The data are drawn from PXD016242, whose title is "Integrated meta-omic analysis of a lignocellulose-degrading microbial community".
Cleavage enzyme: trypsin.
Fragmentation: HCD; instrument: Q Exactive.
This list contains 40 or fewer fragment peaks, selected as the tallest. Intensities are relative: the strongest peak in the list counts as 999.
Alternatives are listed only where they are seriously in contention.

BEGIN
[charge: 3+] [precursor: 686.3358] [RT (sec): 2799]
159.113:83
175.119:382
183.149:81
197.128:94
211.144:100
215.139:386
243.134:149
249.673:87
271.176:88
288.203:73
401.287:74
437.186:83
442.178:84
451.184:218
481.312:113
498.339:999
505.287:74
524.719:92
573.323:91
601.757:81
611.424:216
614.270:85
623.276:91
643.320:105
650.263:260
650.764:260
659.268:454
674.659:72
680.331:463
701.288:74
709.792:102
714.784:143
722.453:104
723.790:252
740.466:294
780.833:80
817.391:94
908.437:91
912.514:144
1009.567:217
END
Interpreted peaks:
- 175.119: y1
- 288.203: y2
- 401.287: y3
- 498.339: y4
- 249.673: y4 2+
- 611.424: y5
- 740.466: y6
- 912.514: y8
- 1009.567: y9
- 505.287: y9 2+
- 643.320: y16 3+
- 243.134: b2
- 271.176: y2-NH3
- 481.312: y4-NH3
- 722.453: y6-H2O
- 215.139: a2
- 680.331: parent-H2O 3+
- 183.149: int IP-CO
- 211.144: int IP
Potential peptides:
1) ELLNTYEFPGDEIPIIR and a calcium ion in place of two protons (+37.947 Da), position not fixed by the fragments: strong
Protein: Elongation factor Tu (tuf, A3DJ00); Protein positions: 156-172; Species: Acetivibrio thermocellus